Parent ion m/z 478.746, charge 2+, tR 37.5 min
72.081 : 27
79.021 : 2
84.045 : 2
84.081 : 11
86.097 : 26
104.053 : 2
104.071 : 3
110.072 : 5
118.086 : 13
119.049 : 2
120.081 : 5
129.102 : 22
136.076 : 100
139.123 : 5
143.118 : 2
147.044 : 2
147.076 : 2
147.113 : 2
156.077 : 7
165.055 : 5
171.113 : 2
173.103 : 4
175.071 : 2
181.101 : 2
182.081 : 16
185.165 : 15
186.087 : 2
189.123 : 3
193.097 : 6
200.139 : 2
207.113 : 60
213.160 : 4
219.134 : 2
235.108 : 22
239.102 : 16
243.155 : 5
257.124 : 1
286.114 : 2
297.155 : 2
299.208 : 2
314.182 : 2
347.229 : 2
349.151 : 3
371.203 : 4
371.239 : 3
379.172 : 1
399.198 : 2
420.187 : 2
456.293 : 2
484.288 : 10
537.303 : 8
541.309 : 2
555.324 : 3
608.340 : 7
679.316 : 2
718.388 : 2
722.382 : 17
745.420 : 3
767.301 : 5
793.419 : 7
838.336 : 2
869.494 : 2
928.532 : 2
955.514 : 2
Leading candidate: YANAKGIGY - 0.99
Mods: none; Chemical formula: C44H65N11O13; Calculated mass: 955.4763 Da; Intensity explained: 62%; Backbone bonds with an ion: 6 of 8; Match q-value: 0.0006; Protein match: Myelin-associated neurite-outgrowth inhibitor (FAM168B, A1KXE4); Location: 14-22; Taxon: Homo sapiens; Measured neutral mass: 955.477 Da; Order not shown by the fragments: K5-I7
Explained peaks:
Imm-K-NH3	84.081
Imm-L/I	86.097
Imm-Y	136.076
int GI-CO	143.118
int GI	171.113
y1	182.081
int AN	186.087
int AK	200.139
a2	207.113
b2	235.108
y2	239.102
int ANA	257.124
int KGI	299.208
int NAK	314.182
b3	349.151
int NAKG	371.203
b4	420.187
y5	537.303
y6	608.340
b7	718.388
y7	722.382
y8	793.419

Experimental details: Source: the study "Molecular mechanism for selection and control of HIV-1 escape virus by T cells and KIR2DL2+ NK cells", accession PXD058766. The study covers Homo sapiens and Human immunodeficiency virus 1. Experimental condition: strain: CD4.221-C*12:02; material: B lymphoblastoid cells; treatment: HIV-1 NL4-3 PolV472A infection; genotype: virus Pol V472A mutant; time: 3 days post infection; extract: HLA class I peptides (W6/32 immunoprecipitation); fraction: odd fraction pool. No protease step here; the peptides were measured undigested. Note that the instrument was Q Exactive HF.